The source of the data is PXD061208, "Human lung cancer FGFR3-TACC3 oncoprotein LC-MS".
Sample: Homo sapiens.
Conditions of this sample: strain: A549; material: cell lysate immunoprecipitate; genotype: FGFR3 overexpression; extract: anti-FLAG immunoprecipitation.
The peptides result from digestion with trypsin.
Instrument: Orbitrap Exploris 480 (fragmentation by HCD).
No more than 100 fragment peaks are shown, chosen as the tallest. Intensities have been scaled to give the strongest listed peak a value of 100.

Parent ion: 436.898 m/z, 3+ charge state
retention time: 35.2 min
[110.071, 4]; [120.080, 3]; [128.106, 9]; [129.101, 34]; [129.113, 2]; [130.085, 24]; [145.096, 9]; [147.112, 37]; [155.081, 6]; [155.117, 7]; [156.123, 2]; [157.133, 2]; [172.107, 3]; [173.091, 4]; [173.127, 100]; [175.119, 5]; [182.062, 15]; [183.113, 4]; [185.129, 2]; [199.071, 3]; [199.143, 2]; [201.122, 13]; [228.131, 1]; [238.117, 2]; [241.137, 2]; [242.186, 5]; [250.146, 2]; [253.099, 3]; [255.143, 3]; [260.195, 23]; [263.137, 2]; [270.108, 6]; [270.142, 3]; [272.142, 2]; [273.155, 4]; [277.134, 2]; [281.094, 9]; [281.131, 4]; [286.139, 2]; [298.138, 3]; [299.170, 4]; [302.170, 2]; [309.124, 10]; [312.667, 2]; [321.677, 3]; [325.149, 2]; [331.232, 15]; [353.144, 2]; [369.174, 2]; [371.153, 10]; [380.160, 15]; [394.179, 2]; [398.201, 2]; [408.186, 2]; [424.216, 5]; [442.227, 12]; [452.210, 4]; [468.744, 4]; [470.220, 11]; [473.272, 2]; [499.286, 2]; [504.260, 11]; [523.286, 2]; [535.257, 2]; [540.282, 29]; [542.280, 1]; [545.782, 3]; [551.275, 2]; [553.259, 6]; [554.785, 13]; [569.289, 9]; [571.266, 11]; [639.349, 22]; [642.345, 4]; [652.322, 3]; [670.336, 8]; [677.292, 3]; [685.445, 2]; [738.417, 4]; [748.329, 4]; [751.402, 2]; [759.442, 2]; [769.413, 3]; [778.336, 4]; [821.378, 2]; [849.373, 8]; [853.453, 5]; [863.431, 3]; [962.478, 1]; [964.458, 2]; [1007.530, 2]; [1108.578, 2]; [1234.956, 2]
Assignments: 147.112 = y1 +K, 260.195 = y2 +L, 331.232 = y3 +A, 468.744 = y8^2, 1007.530 = y9 +A, 504.260 = y9^2, 1108.578 = y10 +T, 554.785 = y10^2, 201.122 = b2 +TV, 302.170 = b3 +T, 129.101 = y1-H2O, 130.085 = y1-NH3, 242.186 = y2-H2O, 545.782 = y10-H2O^2, 183.113 = b2-H2O, 553.259 = b6-CH4SO, 652.322 = b7-CH4SO, 173.127 = a2
Likeliest peptide: TVTAM(ox)D(-h2o)VVYALK, probability 85%
Modified residues: oxidation on M5 and dehydration on D6
Molecular formula: C59H97N13O18S
Intensity explained: 46%
Backbone bonds with an ion: 6 of 11
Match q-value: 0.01
Precursor neutral mass: 1307.672 Da